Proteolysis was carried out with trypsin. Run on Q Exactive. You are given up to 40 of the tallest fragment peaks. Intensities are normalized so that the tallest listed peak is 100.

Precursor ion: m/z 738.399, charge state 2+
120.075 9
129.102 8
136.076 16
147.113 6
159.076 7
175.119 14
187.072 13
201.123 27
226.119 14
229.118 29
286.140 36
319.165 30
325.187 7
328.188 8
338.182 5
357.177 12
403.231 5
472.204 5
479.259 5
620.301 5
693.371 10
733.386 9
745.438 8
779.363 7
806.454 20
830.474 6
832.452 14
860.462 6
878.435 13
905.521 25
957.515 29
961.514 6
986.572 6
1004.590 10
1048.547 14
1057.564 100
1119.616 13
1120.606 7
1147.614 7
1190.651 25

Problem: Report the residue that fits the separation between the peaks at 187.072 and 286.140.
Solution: Between the peaks lies a gap of 99.068, matching valine (V), for which the residue mass is 99.068.

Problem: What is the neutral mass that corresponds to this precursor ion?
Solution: Multiplying (m/z − 1.00728) by 2 gives a neutral mass of 1474.783 Da.

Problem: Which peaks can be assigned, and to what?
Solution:
ion	m/z
imm Y	136.076
a2	159.076
y1	175.119
b2	187.072
b3	286.140
y2	338.182
b4	357.177
b5	472.204
y5	693.371
y6	806.454
y7	905.521
y8	1004.590
y9	1119.616
b11-H2O	1120.606
y10	1190.651

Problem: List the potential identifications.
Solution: DAVADVVLNQLYR
Posterior probability: 0.99

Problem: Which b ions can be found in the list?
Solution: b2, b3, b4 and b5.

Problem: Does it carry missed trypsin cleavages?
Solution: The peptide contains none.